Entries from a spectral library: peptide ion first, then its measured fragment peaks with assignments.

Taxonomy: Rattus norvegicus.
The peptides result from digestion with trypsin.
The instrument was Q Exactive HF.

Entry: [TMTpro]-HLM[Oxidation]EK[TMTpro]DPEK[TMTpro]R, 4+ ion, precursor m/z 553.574
```
110.071   4.1% "immonium H"
175.119   5.7% "y1"
230.170   3.5%
233.181   1.8%
323.225   5.1%
388.288   1.5%
399.252   1.1%
408.748   2.0% "y4-17^2+"
414.279   4.7% "a1"
416.761   1.7%
442.274   6.1% "b1"
447.284   1.3%
451.299   1.3%
544.788   1.2%
548.335   1.0%
555.358   2.9% "b2"
607.421   17.0% "y2"
673.381   11.9%
676.390   4.2%
677.392   4.3%
678.398   12.0%
681.387   1.2%
702.380   1.3%
704.386   2.3%
760.417   2.1%
767.437   1.2% "b4-64"
833.517   100.0% "y4"
873.498   2.7%
913.005   3.3%
917.017   1.9%
945.006   1.1%
1153.629   10.6%
1159.649   17.4%
1217.629   3.5%
1223.642   5.4%
1228.728   2.8%
1242.783   1.4%
1244.687   1.4%
1314.767   44.7% "b6-64"
1363.746   1.8%
1378.764   20.8% "b6"
1492.858   1.0% "y7-17"
1807.971   1.8%
1825.999   13.1%
1835.034   12.2%
1839.040   7.1%
1857.007   1.6%
1863.026   1.8%
1866.033   2.2%
1871.983   1.6%
1884.023   1.8%
1891.002   4.0%
1902.037   6.8%
1986.138   15.8%
1991.155   30.6%
2015.130   6.9%
2051.139   15.3%
2056.156   10.3%
2061.241   1.4%
2147.278   15.0%
2211.276   8.5% "parent"
```
P(correct): 99%

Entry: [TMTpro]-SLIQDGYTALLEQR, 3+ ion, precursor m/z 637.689
```
110.071   17.8%
115.087   3.0%
119.049   4.2%
120.081   26.9%
136.076   76.9% "immonium Y"
145.097   6.4% "TA-28 internal"
157.134   3.2%
158.092   5.1% "y1-17"
173.092   4.8% "TA internal"
175.119   21.1% "y1"
183.149   14.5%
193.097   5.9%
199.180   4.1%
201.123   3.6%
211.144   10.4%
226.082   3.8%
227.066   6.9%
230.170   9.2%
233.180   3.5%
242.150   3.4% "IQ internal"
244.093   15.1% "QD internal"
247.108   4.3%
286.151   7.4% "y2-17"
286.176   4.0% "TAL internal"
301.114   4.4% "QDG internal"
303.178   25.7% "y2"
304.129   6.0%
305.215   9.4% "intact tag"
309.711   4.1%
323.225   11.0%
326.171   4.9%
348.257   4.6%
357.177   3.5% "IQD internal"
362.236   3.4%
374.236   3.3%
388.288   3.6%
392.247   26.0% "b1"
401.146   5.3%
418.173   3.8%
418.299   4.0%
419.156   7.3%
420.242   6.2%
432.220   19.1% "y3"
440.283   9.2%
451.320   30.0%
475.320   6.3%
477.336   10.5% "a2"
487.321   11.5% "b2-18"
504.325   3.1%
505.331   100.0% "b2"
545.305   39.1% "y4"
548.374   4.4%
550.388   8.4%
564.404   3.1%
588.404   4.9%
590.420   11.8% "a3"
618.415   91.8% "b3"
658.389   48.2% "y5"
729.426   56.3% "y6"
746.474   25.8% "b4"
749.431   4.5%
786.448   3.2%
813.455   4.1%
830.474   75.6% "y7"
840.456   4.8%
844.477   3.9% "b5-17"
861.501   26.0% "b5"
886.511   3.6%
901.498   4.8% "b6-17"
918.522   55.4% "b6"
934.401   3.3%
951.424   9.8%
986.526   3.5%
993.537   15.4% "y8"
999.595   6.6%
1005.585   4.4%
1032.548   6.2% "y9-18"
1050.558   26.1% "y9"
1053.590   3.6% "a7"
1064.507   4.0%
1081.587   5.2% "b7"
1090.585   6.8%
1115.570   10.6%
1118.665   4.5%
1119.580   12.0%
1146.665   10.1%
1147.575   6.8% "y10-18"
1164.621   6.9% "b8-18"
1165.585   28.3% "y10"
1182.633   4.4% "b8"
1207.665   3.3%
1247.715   6.9%
1275.703   22.5%
1276.626   5.6% "y11-17"
1293.645   4.7% "y11"
1364.715   4.4%
1535.877   10.7%
1762.987   3.2%
1892.019   6.6%
2021.070   4.0%
```
P(correct): 99%

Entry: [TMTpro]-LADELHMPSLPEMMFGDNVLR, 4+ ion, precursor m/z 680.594
```
110.071   20.7% "immonium H"
120.081   30.0% "immonium F"
136.076   4.6%
175.119   7.0% "y1"
185.128   3.5%
199.108   3.4%
199.181   2.5%
201.123   9.8%
227.103   10.3%
227.176   2.3%
228.134   2.5%
229.118   4.0%
230.077   11.8%
230.170   3.1%
251.121   2.6%
254.150   5.9%
280.166   2.9% "PSL-18 internal"
286.176   3.0%
288.203   2.8% "y2"
298.175   2.5% "PSL internal"
300.156   8.6%
305.215   3.4% "intact tag"
339.203   2.6%
343.161   10.3%
357.213   6.2%
358.143   4.3% "PEM internal"
385.245   2.8%
406.262   4.2%
413.239   3.7%
418.299   2.0% "b1"
434.257   2.0%
438.272   2.4%
451.320   28.1%
456.282   4.7%
458.188   6.7%
489.300   2.4%
501.315   11.9% "y4"
507.309   9.6%
524.272   5.1% "PSLPE internal"
529.226   8.9%
564.404   17.5%
578.383   4.9%
588.368   5.0%
604.363   5.5% "b3"
606.379   49.7%
614.381   6.5%
615.876   5.6%
616.341   6.2% "y5"
642.308   2.9%
665.452   2.5%
673.363   40.4% "y6"
677.489   7.3%
691.466   3.0%
704.463   3.2%
719.463   100.0%
722.474   14.3%
733.406   10.8% "b4"
775.501   4.1%
790.573   2.0%
793.511   15.8%
804.552   2.6%
818.493   2.0% "a5"
821.434   19.3%
832.547   36.5%
846.490   30.4% "b5"
903.583   15.1%
906.594   6.4%
951.471   17.2% "y8"
955.554   7.2% "a6"
977.633   3.7%
983.548   54.2% "b6"
1018.611   44.3%
1082.513   8.4% "y9"
1086.595   4.4% "a7"
1093.687   8.3%
1114.589   42.4% "b7"
1211.553   2.5% "y10"
1230.747   8.6%
1280.663   13.3% "b9-18"
1298.675   17.4% "b9"
1308.612   2.7% "y11"
1360.769   18.8%
1365.753   4.1%
1383.765   10.9% "a10"
1393.748   20.3% "b10-18"
1411.758   22.5% "b10"
1474.869   2.9%
1531.891   7.0%
1600.914   16.5%
1609.858   5.5%
1617.924   2.3%
1618.923   6.9%
1638.854   61.4%
1704.015   2.4%
1713.998   8.2%
1731.007   2.8%
1740.898   2.6% "a13"
1768.895   7.6% "b13"
1802.042   7.1%
1932.088   16.2%
```
P(correct): 99%

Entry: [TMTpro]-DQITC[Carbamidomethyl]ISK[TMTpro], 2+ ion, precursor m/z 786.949
```
110.071   1.0%
230.170   8.2%
232.177   1.6%
233.180   3.5%
305.215   4.4% "intact tag"
323.225   1.0%
388.288   2.0%
420.241   17.2% "b1"
451.320   9.9% "y1"
520.306   2.5% "a2"
538.352   17.1% "y2"
548.300   14.7% "b2"
633.389   6.0% "a3"
651.436   7.1% "y3"
661.384   13.7% "b3"
663.399   1.3%
718.398   1.1%
744.422   1.7% "b4-18"
752.376   1.2%
755.391   1.1%
757.396   1.3%
762.432   8.9% "b4"
777.944   3.1% "parent-18^2+"
778.436   2.5% "parent-17^2+"
811.467   10.8% "y4"
831.453   2.8%
878.423   1.8%
894.463   3.7% "a5"
904.451   2.8% "b5-18"
912.514   18.5% "y5"
922.462   13.8% "b5"
944.537   3.7%
980.511   1.0%
1007.551   3.7% "a6"
1025.599   5.2% "y6"
1035.546   12.6% "b6"
1104.568   1.6% "b7-18"
1107.544   1.2%
1113.563   1.1%
1122.578   7.0% "b7"
1136.632   2.9% "y7-17"
1140.589   2.2%
1153.657   8.8% "y7"
1186.604   2.5%
1268.684   4.8%
1340.718   3.3%
1343.729   5.3%
1382.731   1.1%
1393.746   1.1%
1394.736   4.6%
1397.751   1.5%
1399.756   5.5%
1411.754   53.4%
1415.767   71.7%
1442.759   2.3%
1572.891   100.0% "parent"
```
P(correct): 99%